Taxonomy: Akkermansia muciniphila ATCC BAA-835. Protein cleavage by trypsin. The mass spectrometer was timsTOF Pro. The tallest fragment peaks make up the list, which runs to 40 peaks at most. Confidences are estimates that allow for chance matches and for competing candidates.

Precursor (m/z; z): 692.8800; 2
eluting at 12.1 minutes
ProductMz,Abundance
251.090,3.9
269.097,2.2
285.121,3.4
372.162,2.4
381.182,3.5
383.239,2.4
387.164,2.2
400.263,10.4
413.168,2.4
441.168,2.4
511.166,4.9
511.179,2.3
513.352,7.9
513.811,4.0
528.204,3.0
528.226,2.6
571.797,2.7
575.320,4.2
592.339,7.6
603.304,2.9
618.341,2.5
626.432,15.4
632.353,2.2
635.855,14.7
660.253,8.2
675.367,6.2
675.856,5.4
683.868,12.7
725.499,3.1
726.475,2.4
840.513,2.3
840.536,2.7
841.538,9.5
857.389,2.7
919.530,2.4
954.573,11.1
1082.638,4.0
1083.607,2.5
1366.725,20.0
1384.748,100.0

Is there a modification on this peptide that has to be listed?
No, nothing to report.

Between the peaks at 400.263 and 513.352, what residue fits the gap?
The peaks are 113.089 apart, matching leucine or isoleucine (L/I) with residue mass 113.084.

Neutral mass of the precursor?
First m/z − 1.00728, then × 2: 1383.745 Da.

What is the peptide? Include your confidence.
NSTGANDVIIRPK (prob. 99%)

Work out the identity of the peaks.
1384.75	p
626.43	y5
635.86	y12^2
683.87	p-H2O^2
954.57	y8
400.26	y3
660.25	b7
513.35	y4
592.34	y11^2
1082.64	y10
285.12	b3-H2O
725.50	y6
528.20	b6-NH3
840.54	y7
383.24	y3-NH3
413.17	b5-H2O

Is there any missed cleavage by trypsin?
No.

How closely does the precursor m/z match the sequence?
Expected m/z 692.8808; deviation -1.1 ppm.

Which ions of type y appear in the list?
y3, y4, y5, y6, y7, y8, y10, y11 and y12.